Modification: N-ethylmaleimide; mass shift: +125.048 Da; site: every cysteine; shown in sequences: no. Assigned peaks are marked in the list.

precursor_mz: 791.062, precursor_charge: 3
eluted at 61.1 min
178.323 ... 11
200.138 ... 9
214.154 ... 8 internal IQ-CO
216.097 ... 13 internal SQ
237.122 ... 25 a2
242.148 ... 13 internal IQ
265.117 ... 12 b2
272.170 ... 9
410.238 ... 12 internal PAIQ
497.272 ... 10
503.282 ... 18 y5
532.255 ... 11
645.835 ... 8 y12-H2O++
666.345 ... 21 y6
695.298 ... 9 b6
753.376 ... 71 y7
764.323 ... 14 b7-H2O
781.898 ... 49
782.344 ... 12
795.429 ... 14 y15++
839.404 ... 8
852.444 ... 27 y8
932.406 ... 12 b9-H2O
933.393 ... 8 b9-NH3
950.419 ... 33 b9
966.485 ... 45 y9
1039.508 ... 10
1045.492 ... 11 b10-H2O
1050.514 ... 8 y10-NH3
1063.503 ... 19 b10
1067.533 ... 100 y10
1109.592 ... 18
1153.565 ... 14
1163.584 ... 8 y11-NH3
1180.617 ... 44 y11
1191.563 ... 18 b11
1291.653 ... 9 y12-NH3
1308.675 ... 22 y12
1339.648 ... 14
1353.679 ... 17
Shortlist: {"TYSQNTSPAIQITNVSYGAEVK": "99%"}
PTMs: none
Elemental formula: C103H163N27O37
Monoisotopic mass: 2370.1703 Da
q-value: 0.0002
Observed mass: 2370.164 Da

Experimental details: Organisms in this study: Yarrowia lipolytica and Rhodotorula toruloides. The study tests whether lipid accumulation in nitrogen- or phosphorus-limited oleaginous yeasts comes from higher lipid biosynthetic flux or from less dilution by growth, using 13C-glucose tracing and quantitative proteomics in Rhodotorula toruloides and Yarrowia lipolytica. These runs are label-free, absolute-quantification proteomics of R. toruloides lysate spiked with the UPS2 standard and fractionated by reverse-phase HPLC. The sample: strain: IFO0880; material: cells; method: label-free data-dependent acquisition, Orbitrap Fusion Lumos. Enzyme: trypsin. The method of fragmentation was HCD.